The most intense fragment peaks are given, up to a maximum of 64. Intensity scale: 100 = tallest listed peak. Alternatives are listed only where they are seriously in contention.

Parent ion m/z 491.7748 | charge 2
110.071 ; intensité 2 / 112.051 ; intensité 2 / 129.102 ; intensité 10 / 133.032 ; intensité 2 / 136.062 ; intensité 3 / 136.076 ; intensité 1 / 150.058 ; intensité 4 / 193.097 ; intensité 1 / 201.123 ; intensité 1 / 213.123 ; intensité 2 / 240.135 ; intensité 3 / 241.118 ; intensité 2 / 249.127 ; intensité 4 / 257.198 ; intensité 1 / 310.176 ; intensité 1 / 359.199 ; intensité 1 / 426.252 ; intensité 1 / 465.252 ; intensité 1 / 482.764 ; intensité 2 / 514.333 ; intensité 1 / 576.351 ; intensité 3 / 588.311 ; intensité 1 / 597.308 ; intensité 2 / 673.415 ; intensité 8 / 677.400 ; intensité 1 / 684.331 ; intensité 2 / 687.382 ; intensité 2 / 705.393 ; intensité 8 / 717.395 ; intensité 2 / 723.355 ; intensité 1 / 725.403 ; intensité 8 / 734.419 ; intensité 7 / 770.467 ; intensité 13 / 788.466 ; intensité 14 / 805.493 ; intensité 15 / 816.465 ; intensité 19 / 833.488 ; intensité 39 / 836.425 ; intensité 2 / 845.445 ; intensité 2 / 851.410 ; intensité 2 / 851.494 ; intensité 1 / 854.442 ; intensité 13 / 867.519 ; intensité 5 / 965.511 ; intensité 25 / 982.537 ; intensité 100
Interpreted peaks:
150.06  y1
249.13  y2
597.31  y5
725.40  y6
854.44  y7
514.33  b4
734.42  b6
833.49  b7
240.14  b2-H2O
241.12  b2-NH3
717.40  b6-NH3
359.20  b6-NH3++
816.47  b7-NH3
805.49  a7
482.76  p-H2O++
982.54  p
136.08  immonium Y
Ranked matches:
#1 KEKKGYVM, probability 0.99
Modified residues: none; Elemental formula: C44H75N11O12S; Calculated mass: 981.5317 Da; Mass error: +3.4 ppm; Bond coverage: 6 of 7; Source protein: Calmodulin-like protein 4 (CALML4, Q96GE6); Position in protein: 138-145; Organism: Homo sapiens; Observed mass: 981.535 Da

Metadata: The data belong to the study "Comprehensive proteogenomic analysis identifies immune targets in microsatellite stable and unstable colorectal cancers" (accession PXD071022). This sample is of Homo sapiens origin. Sample conditions: material: primary tumor tissue (large intestine); clinical group: colorectal adenocarcinoma; extract: HLA class I peptides (W6/32 immunoprecipitation). The peptides were not produced by a protease digestion step. The data come from Orbitrap Ascend.